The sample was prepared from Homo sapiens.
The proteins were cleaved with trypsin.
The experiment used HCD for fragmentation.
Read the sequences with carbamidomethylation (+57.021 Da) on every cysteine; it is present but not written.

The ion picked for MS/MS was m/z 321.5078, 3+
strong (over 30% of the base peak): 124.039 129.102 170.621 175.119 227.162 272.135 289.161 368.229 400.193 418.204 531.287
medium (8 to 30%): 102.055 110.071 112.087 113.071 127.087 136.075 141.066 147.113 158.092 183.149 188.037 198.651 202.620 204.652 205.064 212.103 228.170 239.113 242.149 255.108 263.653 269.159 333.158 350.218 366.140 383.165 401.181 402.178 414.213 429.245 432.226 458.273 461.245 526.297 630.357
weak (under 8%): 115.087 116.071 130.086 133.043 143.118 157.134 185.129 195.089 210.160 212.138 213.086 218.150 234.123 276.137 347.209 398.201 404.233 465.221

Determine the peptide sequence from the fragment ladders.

For precursor m/z 321.5078 and charge 3+: neutral mass 961.502 Da.

With water plus a proton (19.018) as the starting point, the y ladder from the C-terminus reads:
y1 175.119: +156.101 = R
y2 289.161: +114.042 = N
y3 418.204: +129.043 = E
y4 531.287: +113.083 = L/I
y5 630.357: +99.070 = V
Subtracting the last y ion from MH+: 332.15 = an open gap

b series (read from the N-terminus; start 1.007, a proton):
b2 205.064: +204.057 = perhaps G + M(+15.99) (order unknown)
b3 333.158: +128.094 = K
b4 432.226: +99.068 = V

Reading, N- to C-terminus: {204.057}KVLENR (unresolved stretches are given as masses). I and L are not distinguished.

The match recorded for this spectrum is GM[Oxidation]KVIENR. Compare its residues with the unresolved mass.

204.057 = GM[Oxidation] (calculated 204.057)
The whole peptide comes to 961.502 Da, against 961.502 measured.

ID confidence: firm, 99%
Fragment ions: 102.06 [immonium E], 112.09 [immonium R-NH3], 141.07 [b2-CH4SO], 158.09 [y1-NH3], 175.12 [y1], 205.06 [b2], 228.17 [int KV], 269.16 [b3-CH4SO], 272.14 [y2-NH3], 276.14 [int M[Oxidation]K], 289.16 [y2], 333.16 [b3], 368.23 [b4-CH4SO], 400.19 [y3-H2O], 401.18 [y3-NH3], 404.23 [a4], 414.21 [b4-H2O], 418.20 [y3], 432.23 [b4], 531.29 [y4], 630.36 [y5]